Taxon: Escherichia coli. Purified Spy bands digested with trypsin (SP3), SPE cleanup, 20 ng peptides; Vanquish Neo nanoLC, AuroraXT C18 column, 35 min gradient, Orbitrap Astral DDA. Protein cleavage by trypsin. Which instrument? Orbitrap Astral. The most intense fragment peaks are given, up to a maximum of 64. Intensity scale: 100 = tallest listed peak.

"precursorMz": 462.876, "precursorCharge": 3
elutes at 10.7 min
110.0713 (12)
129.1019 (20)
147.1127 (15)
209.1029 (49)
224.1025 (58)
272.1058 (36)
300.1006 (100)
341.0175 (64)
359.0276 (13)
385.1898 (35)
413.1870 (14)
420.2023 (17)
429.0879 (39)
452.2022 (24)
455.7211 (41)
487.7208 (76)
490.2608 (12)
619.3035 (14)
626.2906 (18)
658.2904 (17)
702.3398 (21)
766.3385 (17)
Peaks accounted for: y(1) +K at 147.1127 | y(4) +TQN at 490.2608 | y(5) +E at 619.3035 | y(6) +M(ox) at 766.3385 | y(7) 2+ +H at 452.2022 | y(8) 2+ +A at 487.7208 | y(11) 2+ +N(-nh3)ML at 658.2904 | b(3) +AN(-nh3)M at 300.1006 | b(4) +L at 413.1870 | y(1)-H2O at 129.1019 | y(6)-CH4SO at 702.3398 | y(7)-CH4SO 2+ at 420.2023 | y(8)-CH4SO 2+ at 455.7211 | y(11)-CH4SO 2+ at 626.2906 | a(3) at 272.1058 | a(4) at 385.1898 | int(AH) at 209.1029 | imm(H) at 110.0713
Proposed sequence: AN(-nh3)MLAHM(ox)ETQNK, more likely than not
Neutral mass: 1385.606 Da